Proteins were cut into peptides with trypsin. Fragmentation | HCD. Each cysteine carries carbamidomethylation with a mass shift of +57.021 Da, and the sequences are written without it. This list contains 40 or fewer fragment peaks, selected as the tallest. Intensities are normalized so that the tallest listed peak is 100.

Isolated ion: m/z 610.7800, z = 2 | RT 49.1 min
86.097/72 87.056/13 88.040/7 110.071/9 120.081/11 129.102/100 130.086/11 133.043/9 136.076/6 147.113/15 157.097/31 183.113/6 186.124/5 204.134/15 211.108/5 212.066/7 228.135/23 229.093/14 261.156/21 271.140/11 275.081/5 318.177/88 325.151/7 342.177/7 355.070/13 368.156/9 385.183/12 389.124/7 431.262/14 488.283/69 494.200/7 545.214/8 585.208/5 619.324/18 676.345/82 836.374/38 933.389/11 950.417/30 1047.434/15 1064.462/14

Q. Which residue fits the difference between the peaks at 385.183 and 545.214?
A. gap=160.031; residue=cysteine (C) with carbamidomethylation; residue mass=160.031

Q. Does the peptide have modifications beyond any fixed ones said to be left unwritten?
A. Yes, modified as follows: carbamylation on the N-terminus.

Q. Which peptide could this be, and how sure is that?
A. (carb)-LNNCGMGIGGGK 0.99

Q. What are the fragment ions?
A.
y1 +K	147.113
y2 +G	204.134
y3 +G	261.156
y4 +G	318.177
y5 +I	431.262
y6 +G	488.283
y7 +M	619.324
y8 +G	676.345
y9 +C	836.374
y10 +N	950.417
y11 +N	1064.462
b1 +(carb)-L	157.097
b2 +N	271.140
b3 +N	385.183
b4 +C	545.214
y1-NH3	130.086
y2-H2O	186.124
y10-NH3	933.389
y11-NH3	1047.434
b3-NH3	368.156
b5-NH3	585.208
a1	129.102
int GIG	228.135
int NN	229.093
int NC	275.081
int NNC	389.124
imm L/I	86.097
imm N	87.056
imm C(cam)	133.043

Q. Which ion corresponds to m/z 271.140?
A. It is b2 at m/z 271.140: the first 2 residues (LN), charge 1+.

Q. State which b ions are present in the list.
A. b1, b2, b3 and b4.

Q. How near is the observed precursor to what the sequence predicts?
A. m/z calculated: 610.7792. Resulting error: +1.4 ppm.